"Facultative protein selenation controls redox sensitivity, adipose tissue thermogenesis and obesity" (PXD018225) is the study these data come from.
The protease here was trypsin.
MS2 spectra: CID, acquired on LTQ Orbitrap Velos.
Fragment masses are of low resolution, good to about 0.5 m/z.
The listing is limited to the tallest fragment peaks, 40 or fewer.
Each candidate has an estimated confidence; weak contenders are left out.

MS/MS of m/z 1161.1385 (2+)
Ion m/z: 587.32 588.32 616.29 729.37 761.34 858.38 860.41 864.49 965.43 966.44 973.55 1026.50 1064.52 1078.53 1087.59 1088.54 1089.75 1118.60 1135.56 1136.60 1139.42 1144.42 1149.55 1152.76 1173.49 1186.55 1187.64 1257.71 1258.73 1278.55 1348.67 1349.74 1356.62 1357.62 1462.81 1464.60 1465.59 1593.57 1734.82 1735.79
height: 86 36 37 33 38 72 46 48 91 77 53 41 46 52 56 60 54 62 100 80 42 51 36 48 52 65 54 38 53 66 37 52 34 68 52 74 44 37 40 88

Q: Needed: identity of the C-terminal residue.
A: Lysine, written K.

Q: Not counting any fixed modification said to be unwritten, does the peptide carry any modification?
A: Yes, it carries a TMT 6/10/11-plex tag on the N-terminus and a TMT 6/10/11-plex tag on K19.

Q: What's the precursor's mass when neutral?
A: 2320.262 Da, i.e. (m/z − 1.00728) × 2.

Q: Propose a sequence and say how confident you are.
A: [TMT6plex]-EIDSSVLNVAVTGETGSGK[TMT6plex] 99%

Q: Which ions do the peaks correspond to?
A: {"587.32": "b3", "588.32": "b3 isotope", "761.34": "b5", "860.41": "b6", "864.49": "y7", "965.43": "y8", "973.55": "b7", "1064.52": "y9", "1087.59": "b8", "1135.56": "y10", "1136.60": "y10 isotope", "1186.55": "b9", "1187.64": "b9 isotope", "1257.71": "b10", "1348.67": "y12", "1356.62": "b11", "1734.82": "y16"}

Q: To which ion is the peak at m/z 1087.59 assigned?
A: m/z 1087.59 corresponds to b8, i.e. the first 8 residues (EIDSSVLN), charge 1+.

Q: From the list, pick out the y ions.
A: y7, y8, y9, y10, y12 and y16.

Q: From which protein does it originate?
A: Interferon-inducible GTPase 1 (Iigp1, Q9QZ85), residues 64 to 82.

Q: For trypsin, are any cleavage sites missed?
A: No site was missed.